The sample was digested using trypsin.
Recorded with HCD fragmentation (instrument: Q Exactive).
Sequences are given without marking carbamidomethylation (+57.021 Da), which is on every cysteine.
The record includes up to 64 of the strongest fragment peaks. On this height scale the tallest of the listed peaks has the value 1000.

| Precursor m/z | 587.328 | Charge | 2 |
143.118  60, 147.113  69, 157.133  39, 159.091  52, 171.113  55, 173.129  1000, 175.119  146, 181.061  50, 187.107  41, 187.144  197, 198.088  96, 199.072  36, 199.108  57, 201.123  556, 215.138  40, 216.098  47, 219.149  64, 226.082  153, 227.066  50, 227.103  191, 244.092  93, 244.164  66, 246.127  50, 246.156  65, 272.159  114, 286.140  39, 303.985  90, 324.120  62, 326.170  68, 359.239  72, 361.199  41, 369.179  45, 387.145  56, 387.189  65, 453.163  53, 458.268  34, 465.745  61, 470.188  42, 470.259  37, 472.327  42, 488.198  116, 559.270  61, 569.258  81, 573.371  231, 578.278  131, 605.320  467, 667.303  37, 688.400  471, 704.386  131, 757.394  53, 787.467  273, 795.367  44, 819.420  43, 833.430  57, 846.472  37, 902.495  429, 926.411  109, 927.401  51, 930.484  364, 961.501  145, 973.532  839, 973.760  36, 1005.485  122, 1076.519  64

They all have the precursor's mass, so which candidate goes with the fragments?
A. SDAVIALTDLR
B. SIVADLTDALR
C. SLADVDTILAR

Answer: C
b and y ions matched in the spectrum: 2 for A, 5 for B and 12 for C.

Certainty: 0.99
Ion assignments: 173.129 a2 | 175.119 y1 | 187.144 TI-CO internal | 201.123 b2 | 215.138 TI internal | 244.164 a3 | 246.156 y2 | 272.159 b3 | 286.140 ADV internal | 359.239 y3 | 369.179 b4-H2O | 387.189 b4 | 472.327 y4 | 573.371 y5 | 688.400 y6 | 787.467 y7 | 902.495 y8 | 973.532 y9